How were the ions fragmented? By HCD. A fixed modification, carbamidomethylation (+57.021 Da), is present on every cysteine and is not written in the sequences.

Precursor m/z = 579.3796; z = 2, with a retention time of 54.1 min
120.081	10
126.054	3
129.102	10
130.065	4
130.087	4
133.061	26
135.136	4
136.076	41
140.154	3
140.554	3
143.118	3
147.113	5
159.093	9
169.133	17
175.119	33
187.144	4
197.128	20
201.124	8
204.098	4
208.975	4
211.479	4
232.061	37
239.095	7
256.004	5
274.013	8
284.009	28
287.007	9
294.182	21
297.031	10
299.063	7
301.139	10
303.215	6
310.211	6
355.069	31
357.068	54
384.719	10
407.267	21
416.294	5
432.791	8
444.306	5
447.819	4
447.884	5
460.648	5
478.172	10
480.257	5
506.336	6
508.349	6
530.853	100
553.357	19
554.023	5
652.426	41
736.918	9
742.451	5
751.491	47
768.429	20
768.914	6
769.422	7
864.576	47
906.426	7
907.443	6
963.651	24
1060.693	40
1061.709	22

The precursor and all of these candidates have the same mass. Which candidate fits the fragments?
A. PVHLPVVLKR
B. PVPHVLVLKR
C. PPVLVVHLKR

C, namely PPVLVVHLKR.

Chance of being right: 99%
Fragment annotation: internal PV-CO (169.133) | y1+ (175.119) | internal PV (197.128) | b3+ (294.182) | y2+ (303.215) | internal PVL (310.211) | b4+ (407.267) | y3+ (416.294) | y7++ (432.791) | b5+ (506.336) | internal PVLVV (508.349) | y9++ (530.853) | y4+ (553.357) | y5+ (652.426) | b7+ (742.451) | y6+ (751.491) | y7+ (864.576) | y8+ (963.651) | y9+ (1060.693)